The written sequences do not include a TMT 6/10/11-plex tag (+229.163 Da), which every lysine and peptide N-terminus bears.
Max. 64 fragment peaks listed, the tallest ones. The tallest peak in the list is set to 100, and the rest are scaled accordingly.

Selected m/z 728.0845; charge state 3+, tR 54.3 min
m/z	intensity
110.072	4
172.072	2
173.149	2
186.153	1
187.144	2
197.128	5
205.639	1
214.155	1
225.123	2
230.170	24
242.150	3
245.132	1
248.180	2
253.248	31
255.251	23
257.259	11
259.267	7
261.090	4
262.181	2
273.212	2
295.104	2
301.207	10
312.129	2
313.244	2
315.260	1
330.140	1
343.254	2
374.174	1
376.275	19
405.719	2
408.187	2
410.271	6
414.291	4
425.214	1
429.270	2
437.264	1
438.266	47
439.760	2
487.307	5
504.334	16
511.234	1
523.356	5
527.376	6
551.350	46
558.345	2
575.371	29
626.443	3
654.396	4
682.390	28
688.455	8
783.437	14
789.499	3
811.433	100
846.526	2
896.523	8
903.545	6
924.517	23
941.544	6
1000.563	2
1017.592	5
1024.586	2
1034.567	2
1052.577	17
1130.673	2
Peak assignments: 110.072 is immonium H; 172.072 is internal NG; 214.155 is internal IQ-CO; 230.170 is whole tag; 242.150 is internal IQ; 245.132 is internal IM; 261.090 is internal ME; 273.212 is a1; 301.207 is b1; 330.140 is internal NGGT; 374.174 is internal IME; 376.275 is y1; 410.271 is a2; 438.266 is b2; 487.307 is y2-NH3; 504.334 is y2; 511.234 is internal HIME; 523.356 is a3; 551.350 is b3; 558.345 is y3-NH3; 575.371 is y3; 654.396 is a4; 682.390 is b4; 688.455 is y4; 783.437 is a5; 789.499 is y5; 811.433 is b5; 846.526 is y6; 896.523 is a6; 903.545 is y7; 924.517 is b6; 1000.563 is y8-NH3; 1017.592 is y8; 1024.586 is a7; 1034.567 is b7-H2O; 1052.577 is b7; 1130.673 is y9
First choice: AHIMEIQINGGTIAQK, 0.99
Formula: C90[13C]8H166N24[15N]2O27S
Monoisotopic mass: 2181.2346 Da
Mass error: -1.3 ppm
Explained intensity: 78%
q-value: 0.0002
Protein match: 60S ribosomal protein L3 (KIW84_065169, A0A9D4WFY5)
Protein positions: 179-194

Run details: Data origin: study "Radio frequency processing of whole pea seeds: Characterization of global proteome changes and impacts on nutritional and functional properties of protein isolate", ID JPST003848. Material from Lathyrus oleraceus subsp. oleraceus was analysed. Recorded for this sample: material: seed protein isolate. The proteins underwent trypsin digestion. Instrument used: Q Exactive.